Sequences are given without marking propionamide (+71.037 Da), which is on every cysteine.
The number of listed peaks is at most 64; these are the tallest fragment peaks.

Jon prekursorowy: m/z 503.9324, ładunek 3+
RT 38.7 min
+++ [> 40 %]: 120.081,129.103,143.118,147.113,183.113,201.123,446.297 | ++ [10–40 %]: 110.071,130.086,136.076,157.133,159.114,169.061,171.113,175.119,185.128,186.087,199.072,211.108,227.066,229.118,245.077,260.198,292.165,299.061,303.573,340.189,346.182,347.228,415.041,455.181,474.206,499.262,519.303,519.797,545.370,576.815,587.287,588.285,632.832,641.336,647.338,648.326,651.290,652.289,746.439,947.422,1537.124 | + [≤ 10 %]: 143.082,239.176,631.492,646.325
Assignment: EVEDYKNSVVSLK
Reliability: 99%
Modifications: none | Calculated mass: 1508.7722 Da | Mass error: +2.1 ppm | Share of listed intensity explained: 50% | Bonds covered: 9 of 12 | Residues whose order the peaks leave open: E1-V2, Y5-K6, N7-S8
Marked peaks: 129.103 = y1-H2O; 130.086 = y1-NH3; 136.076 = imm(Y); 147.113 = y1; 201.123 = a2; 211.108 = b2-H2O; 227.066 = internal-ED-H2O; 229.118 = b2; 245.077 = internal-ED; 260.198 = y2; 292.165 = internal-YK; 347.228 = y3; 446.297 = y4; 455.181 = b4-H2O; 474.206 = b8-H2O(2+); 519.303 = y9(2+); 545.370 = y5; 576.815 = y10(2+); 632.832 = y11-NH3(2+); 641.336 = y11(2+); 746.439 = y7; 947.422 = b8-H2O

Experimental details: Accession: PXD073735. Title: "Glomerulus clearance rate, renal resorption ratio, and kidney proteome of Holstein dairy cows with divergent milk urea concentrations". The sample material stems from Bos taurus. Experimental condition: strain: German Holstein; material: kidney cortex and medulla; medium: total mixed ration, 15% crude protein. Digested with trypsin. Instrument used: Q Exactive HF.